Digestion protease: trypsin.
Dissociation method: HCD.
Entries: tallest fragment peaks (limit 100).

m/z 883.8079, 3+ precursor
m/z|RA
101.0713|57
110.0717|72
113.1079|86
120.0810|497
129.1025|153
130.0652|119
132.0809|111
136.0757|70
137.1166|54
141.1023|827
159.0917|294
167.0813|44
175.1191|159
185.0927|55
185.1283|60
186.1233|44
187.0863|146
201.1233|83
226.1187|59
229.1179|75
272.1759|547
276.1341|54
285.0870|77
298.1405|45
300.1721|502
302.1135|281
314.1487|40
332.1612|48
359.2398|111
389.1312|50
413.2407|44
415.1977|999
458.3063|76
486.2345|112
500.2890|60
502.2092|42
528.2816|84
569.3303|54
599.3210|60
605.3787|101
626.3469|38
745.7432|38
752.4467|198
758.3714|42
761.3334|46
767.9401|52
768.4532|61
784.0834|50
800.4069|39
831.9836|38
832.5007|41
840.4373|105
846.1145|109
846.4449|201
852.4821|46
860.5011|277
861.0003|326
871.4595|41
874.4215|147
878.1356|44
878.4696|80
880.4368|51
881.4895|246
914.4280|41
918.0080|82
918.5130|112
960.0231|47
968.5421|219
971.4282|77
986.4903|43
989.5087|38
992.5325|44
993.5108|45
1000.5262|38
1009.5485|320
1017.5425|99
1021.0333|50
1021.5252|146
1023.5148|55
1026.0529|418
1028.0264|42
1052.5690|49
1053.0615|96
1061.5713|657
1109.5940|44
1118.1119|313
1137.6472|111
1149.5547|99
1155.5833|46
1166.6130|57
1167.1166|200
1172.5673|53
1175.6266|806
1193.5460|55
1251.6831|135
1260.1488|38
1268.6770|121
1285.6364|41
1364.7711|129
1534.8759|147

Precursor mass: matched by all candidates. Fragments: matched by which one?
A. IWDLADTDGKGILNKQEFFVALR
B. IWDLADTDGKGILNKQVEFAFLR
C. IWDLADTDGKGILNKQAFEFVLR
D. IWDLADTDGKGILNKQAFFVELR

A (IWDLADTDGKGILNKQEFFVALR). Matched b and y ion counts: 29 for A, 25 for B, 25 for C and 25 for D.

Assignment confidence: high
Annotation: [(175.1191, "y1+"), (359.2398, "y3+"), (458.3063, "y4+"), (605.3787, "y5+"), (752.4467, "y6+"), (881.4895, "y7+"), (1009.5485, "y8+"), (1137.6472, "y9+"), (569.3303, "y9++"), (1251.6831, "y10+"), (626.3469, "y10++"), (1364.7711, "y11+"), (1534.8759, "y13+"), (767.9401, "y13++"), (831.9836, "y14++"), (860.5011, "y15++"), (918.0080, "y16++"), (968.5421, "y17++"), (1026.0529, "y18++"), (1061.5713, "y19++"), (1118.1119, "y20++"), (745.7432, "y20+++"), (1175.6266, "y21++"), (784.0834, "y21+++"), (1268.6770, "y22++"), (846.1145, "y22+++"), (300.1721, "b2+"), (415.1977, "b3+"), (528.2816, "b4+"), (599.3210, "b5+"), (1172.5673, "b11+"), (1285.6364, "b12+"), (992.5325, "y8-NH3+"), (960.0231, "y17-NH3++"), (1017.5425, "y18-NH3++"), (1052.5690, "y19-H2O++"), (1053.0615, "y19-NH3++"), (1109.5940, "y20-NH3++"), (1166.6130, "y21-H2O++"), (1167.1166, "y21-NH3++"), (1260.1488, "y22-NH3++"), (272.1759, "a2+"), (500.2890, "a4+"), (878.1356, "precursor-NH3+++"), (185.1283, "internal LA"), (186.1233, "internal GK"), (201.1233, "internal DL-CO"), (229.1179, "internal DL"), (302.1135, "internal WD"), (389.1312, "internal DTDG"), (486.2345, "internal WDLA"), (101.0713, "immonium Q"), (120.0810, "immonium F"), (159.0917, "immonium W"), (846.4449, "y22+++ M+1"), (861.0003, "y15++ M+1"), (878.4696, "precursor-NH3+++ M+1"), (918.5130, "y16++ M+1")]